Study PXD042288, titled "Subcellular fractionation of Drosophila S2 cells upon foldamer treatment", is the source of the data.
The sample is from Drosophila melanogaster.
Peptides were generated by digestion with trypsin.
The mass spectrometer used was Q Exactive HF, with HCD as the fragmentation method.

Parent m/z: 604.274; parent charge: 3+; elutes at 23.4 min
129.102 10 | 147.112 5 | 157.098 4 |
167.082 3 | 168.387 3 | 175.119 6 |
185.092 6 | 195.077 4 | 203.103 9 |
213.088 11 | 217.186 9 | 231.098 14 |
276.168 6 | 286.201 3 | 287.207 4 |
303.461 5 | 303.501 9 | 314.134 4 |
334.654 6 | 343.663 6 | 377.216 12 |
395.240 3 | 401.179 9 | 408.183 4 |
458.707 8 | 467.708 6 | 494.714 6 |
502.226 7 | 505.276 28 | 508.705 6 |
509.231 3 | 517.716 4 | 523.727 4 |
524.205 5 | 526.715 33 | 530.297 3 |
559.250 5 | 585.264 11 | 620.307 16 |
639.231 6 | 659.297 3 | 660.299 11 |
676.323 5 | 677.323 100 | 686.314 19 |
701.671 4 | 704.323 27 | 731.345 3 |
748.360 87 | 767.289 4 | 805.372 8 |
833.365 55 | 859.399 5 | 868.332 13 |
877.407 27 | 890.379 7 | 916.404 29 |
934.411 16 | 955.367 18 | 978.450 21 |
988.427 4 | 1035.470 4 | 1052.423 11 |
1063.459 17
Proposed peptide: REDTTTETEAGDQTTR
Conf.: secure, 99%
Explained intensity: 73% | Bond coverage: 12 of 15 | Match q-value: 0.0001 | Protein's organism: Drosophila melanogaster
Fragment annotation:
129.102 10 <unknown> | 147.112 5 <unknown> | 157.098 4 <unknown> |
167.082 3 <unknown> | 168.387 3 <unknown> | 175.119 6 <y1> |
185.092 6 <TT-H2O internal> | 195.077 4 <unknown> | 203.103 9 <TT internal> |
213.088 11 <TE-H2O internal> | 217.186 9 <unknown> | 231.098 14 <TE internal> |
276.168 6 <y2> | 286.201 3 <unknown> | 287.207 4 <unknown> |
303.461 5 <unknown> | 303.501 9 <unknown> | 314.134 4 <unknown> |
334.654 6 <unknown> | 343.663 6 <b6-H2O²⁺> | 377.216 12 <y3> |
395.240 3 <unknown> | 401.179 9 <b3> | 408.183 4 <b7-H2O²⁺> |
458.707 8 <b8-H2O²⁺> | 467.708 6 <b8²⁺> | 494.714 6 <unknown> |
502.226 7 <b4> | 505.276 28 <y4> | 508.705 6 <unknown> |
509.231 3 <unknown> | 517.716 4 <unknown> | 523.727 4 <unknown> |
524.205 5 <unknown> | 526.715 33 <unknown> | 530.297 3 <unknown> |
559.250 5 <unknown> | 585.264 11 <b5-H2O> | 620.307 16 <y5> |
639.231 6 <unknown> | 659.297 3 <unknown> | 660.299 11 <y6-NH3> |
676.323 5 <a6> | 677.323 100 <y6> | 686.314 19 <b6-H2O> |
701.671 4 <unknown> | 704.323 27 <b6> | 731.345 3 <unknown> |
748.360 87 <y7> | 767.289 4 <unknown> | 805.372 8 <a7> |
833.365 55 <b7> | 859.399 5 <y8-H2O> | 868.332 13 <unknown> |
877.407 27 <y8> | 890.379 7 <unknown> | 916.404 29 <b8-H2O> |
934.411 16 <b8> | 955.367 18 <unknown> | 978.450 21 <y9> |
988.427 4 <unknown> | 1035.470 4 <unknown> | 1052.423 11 <unknown> |
1063.459 17 <b9>
Probably co-isolated: GVPSTQDDM[Oxidation]DK/2 at m/z 604.76, with y1 (147.112) | b2 (157.098) | y4 (524.205) | y5 (639.231) | y6 (767.289) | y7 (868.332) | y8 (955.367) | y9 (1052.423)